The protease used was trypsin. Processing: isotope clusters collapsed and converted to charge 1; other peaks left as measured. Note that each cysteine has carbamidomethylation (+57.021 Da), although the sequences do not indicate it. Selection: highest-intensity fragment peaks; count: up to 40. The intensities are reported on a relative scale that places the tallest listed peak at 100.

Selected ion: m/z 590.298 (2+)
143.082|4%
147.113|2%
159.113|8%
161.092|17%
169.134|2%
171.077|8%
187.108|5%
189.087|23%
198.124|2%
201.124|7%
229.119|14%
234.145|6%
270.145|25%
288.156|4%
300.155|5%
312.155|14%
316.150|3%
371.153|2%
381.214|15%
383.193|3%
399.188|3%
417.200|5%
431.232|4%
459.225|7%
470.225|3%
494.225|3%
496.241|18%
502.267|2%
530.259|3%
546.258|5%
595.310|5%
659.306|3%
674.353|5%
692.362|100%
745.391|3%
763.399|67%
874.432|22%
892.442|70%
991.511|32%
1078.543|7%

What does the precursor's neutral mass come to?
Applying (m/z − 1.00728) × 2 yields 1178.581 Da.

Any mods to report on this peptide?
No, nothing to report.

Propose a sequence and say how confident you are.
TSVEAPVDFSK (99%)

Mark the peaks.
y6 (692.362), y8 (892.442), y7 (763.399), y9 (991.511), b3-H2O (270.145), b2 (189.087), y8-H2O (874.432), y4 (496.241), a2 (161.092), y3 (381.214), int VE (229.119), int PVD (312.155), b2-H2O (171.077), int SV-CO (159.113), int VE-CO (201.124), y10 (1078.543), int PVDF (459.225), y2 (234.145), b4 (417.200), int SV (187.108), y5 (595.310), int PVDFS (546.258), int VEA (300.155), y6-H2O (674.353), b3 (288.156), b4-H2O (399.188), int SVE (316.150), y7-H2O (745.391), int APVD (383.193), b5-H2O (470.225), y1 (147.113)

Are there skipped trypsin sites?
No missed sites.